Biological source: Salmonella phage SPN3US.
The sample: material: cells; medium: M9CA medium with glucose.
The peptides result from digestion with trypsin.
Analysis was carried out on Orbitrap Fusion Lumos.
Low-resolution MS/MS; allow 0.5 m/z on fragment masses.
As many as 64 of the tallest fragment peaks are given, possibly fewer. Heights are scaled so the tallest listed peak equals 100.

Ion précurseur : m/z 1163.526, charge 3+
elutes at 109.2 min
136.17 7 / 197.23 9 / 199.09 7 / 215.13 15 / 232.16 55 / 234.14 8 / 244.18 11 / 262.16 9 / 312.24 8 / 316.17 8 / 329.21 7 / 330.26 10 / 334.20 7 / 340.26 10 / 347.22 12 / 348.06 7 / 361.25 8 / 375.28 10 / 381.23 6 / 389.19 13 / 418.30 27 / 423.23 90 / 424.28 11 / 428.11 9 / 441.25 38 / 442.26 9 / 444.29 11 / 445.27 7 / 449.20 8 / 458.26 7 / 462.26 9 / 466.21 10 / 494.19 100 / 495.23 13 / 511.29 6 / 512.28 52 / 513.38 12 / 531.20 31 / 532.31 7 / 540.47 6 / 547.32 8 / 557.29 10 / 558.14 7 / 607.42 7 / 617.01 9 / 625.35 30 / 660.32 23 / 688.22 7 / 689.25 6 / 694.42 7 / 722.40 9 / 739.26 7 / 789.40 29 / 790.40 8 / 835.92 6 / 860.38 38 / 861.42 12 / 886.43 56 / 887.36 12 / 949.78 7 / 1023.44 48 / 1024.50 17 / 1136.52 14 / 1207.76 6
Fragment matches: 232.16 -> y2, 347.22 -> y3, 418.30 -> y4, 531.20 -> y5, 660.32 -> y6, 789.40 -> y7, 860.38 -> y8, 1023.44 -> y9, 1136.52 -> y10, 1207.76 -> y11, 340.26 -> b3, 441.25 -> b4, 512.28 -> b5, 625.35 -> b6, 739.26 -> b7, 886.43 -> b8, 215.13 -> y2-17, 329.21 -> y3-18, 330.26 -> y3-17, 423.23 -> b4-18, 494.19 -> b5-18, 607.42 -> b6-18, 722.40 -> b7-17, 199.09 -> a2, 312.24 -> a3, 136.17 -> imm(Y), 424.28 -> b4-18 M+1, 442.26 -> b4 M+1, 513.38 -> b5 M+1, 532.31 -> y5 M+1, 790.40 -> y7 M+1, 861.42 -> y8 M+1, 887.36 -> b8 M+1, 1024.50 -> y9 M+1
Matches: {"(pyro)-QDLTALNFVTIDSASTEDM(ox)DDALYAEELADGR": "99%"}
Modified residues: cyclisation to pyroglutamate on the N-terminus and oxidation on M19
Matched intensity: 77%
Order not fixed by the main ion series: Q1-L3, V9-D21, G31-R32